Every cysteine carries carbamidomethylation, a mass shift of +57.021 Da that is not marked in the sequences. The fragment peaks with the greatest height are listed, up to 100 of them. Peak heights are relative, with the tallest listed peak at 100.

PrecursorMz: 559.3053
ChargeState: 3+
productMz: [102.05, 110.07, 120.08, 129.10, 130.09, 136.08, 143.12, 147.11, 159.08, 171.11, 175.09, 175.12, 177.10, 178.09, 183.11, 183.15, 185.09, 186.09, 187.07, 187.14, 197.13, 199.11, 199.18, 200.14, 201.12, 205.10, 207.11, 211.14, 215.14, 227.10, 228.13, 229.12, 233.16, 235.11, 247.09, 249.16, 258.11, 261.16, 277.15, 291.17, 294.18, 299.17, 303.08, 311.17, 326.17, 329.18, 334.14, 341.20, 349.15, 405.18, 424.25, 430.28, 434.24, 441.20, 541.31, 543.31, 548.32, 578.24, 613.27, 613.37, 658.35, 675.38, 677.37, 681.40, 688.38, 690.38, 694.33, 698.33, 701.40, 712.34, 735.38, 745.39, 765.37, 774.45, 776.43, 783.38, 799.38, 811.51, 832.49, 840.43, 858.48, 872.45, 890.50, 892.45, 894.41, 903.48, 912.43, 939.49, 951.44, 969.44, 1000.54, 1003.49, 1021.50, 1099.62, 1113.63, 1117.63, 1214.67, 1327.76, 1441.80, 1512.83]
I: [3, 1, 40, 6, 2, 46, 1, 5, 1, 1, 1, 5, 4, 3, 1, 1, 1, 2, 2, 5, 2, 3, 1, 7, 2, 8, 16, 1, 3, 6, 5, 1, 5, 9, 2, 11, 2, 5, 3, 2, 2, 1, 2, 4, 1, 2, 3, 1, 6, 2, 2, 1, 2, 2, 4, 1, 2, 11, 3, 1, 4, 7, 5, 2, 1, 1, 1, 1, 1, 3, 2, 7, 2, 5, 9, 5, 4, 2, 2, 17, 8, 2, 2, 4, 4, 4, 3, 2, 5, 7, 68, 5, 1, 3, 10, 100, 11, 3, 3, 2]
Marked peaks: 102.05 = Imm-E | 129.10 = y1-H2O | 130.09 = y1-NH3 | 136.08 = Imm-Y | 147.11 = y1 | 200.14 = y3-NH3++ | 207.11 = a2 | 235.11 = b2 | 299.17 = internal ANI | 311.17 = internal NIT-H2O | 326.17 = internal PEV | 329.18 = internal NIT | 349.15 = b3 | 441.20 = internal PEVD | 658.35 = b6-H2O | 675.38 = y6 | 774.45 = y7 | 903.48 = y8 | 1000.54 = y9 | 1113.63 = y10 | 1214.67 = y11 | 1327.76 = y12 | 1441.80 = y13 | 1512.83 = y14
Assignment: YANITLPEVDGSLRK - 99%
Modified residues: none | Calculated mass: 1674.8941 Da | Mass error: -0.0 ppm | Intensity explained: 37% | Bonds covered: 10 of 14 | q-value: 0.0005 | Precursor neutral mass: 1674.894 Da | Residues whose order the peaks leave open: D10-R14

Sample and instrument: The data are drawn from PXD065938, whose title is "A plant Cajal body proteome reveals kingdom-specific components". In terms of species, the sample is from Nicotiana benthamiana. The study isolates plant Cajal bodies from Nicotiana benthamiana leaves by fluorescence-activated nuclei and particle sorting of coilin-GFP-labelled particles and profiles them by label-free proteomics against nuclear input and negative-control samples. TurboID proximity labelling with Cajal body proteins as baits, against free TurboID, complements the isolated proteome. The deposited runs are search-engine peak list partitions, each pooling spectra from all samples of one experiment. Experimental condition: material: leaf nuclear fractions and isolated Cajal bodies; extract: fluorescence-activated sorted nuclei and particles, crosslink reversed; method: label-free, Orbitrap Exploris 480, top20 HCD; pooled peak list. Proteins were digested with trypsin. Charge deconvolution was applied to those fragments whose charge was readable.